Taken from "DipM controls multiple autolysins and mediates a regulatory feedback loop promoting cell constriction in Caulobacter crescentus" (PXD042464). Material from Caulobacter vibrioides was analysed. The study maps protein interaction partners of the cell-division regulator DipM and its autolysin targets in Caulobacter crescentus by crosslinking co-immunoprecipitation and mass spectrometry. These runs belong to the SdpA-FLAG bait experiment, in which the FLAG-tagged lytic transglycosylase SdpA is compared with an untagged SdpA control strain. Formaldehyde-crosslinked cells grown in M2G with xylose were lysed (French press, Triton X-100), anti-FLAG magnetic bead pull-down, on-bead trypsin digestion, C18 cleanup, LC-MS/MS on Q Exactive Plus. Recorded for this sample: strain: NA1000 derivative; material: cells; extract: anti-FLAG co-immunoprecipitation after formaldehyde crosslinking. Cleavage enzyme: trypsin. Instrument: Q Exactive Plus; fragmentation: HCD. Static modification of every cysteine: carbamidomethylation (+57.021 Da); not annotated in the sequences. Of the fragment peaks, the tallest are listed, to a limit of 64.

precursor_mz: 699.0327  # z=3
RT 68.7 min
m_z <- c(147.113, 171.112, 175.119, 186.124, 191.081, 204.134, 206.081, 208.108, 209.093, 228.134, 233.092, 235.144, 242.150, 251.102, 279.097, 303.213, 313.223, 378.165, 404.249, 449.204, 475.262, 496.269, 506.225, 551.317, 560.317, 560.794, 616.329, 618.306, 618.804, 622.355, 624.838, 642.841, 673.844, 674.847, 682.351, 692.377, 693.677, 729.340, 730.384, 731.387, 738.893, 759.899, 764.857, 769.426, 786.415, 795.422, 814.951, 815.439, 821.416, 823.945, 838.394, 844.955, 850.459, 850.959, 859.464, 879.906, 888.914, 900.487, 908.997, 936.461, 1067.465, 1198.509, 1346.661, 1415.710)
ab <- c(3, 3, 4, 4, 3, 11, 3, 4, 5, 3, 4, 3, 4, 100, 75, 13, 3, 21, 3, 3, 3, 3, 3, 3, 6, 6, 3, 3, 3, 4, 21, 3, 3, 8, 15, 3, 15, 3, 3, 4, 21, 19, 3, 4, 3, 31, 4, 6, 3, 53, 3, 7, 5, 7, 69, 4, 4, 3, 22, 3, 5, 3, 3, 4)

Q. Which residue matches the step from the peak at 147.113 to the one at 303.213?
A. The residue mass of arginine (R) is 156.101, which matches the gap of 156.100.

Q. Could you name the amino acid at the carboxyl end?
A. Lysine (K)

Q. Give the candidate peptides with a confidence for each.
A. DYVAGLIDEFVELRGDRK - near certain

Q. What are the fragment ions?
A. 147.113 (y(1)), 171.112 (internal VA), 228.134 (internal VAG), 242.150 (internal AGL), 251.102 (a(2)), 279.097 (b(2)), 303.213 (y(2)), 378.165 (b(3)), 449.204 (b(4)), 475.262 (y(4)), 506.225 (b(5)), 551.317 (y(9)-H2O++), 560.317 (y(9)++), 616.329 (y(10)-NH3++), 624.838 (y(10)++), 673.844 (y(11)-NH3++), 682.351 (y(11)++), 730.384 (y(12)-NH3++), 738.893 (y(12)++), 815.439 (y(14)-NH3++), 823.945 (y(14)++), 850.459 (y(15)-H2O++), 850.959 (y(15)-NH3++), 859.464 (y(15)++), 900.487 (y(16)-NH3++), 908.997 (y(16)++), 1346.661 (y(11)-NH3)

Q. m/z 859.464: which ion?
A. m/z 859.464 is y(15)++: the last 15 residues (AGLIDEFVELRGDRK), charge 2+.

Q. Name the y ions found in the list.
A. y1, y2, y4, y9, y10, y11, y12, y14, y15 and y16.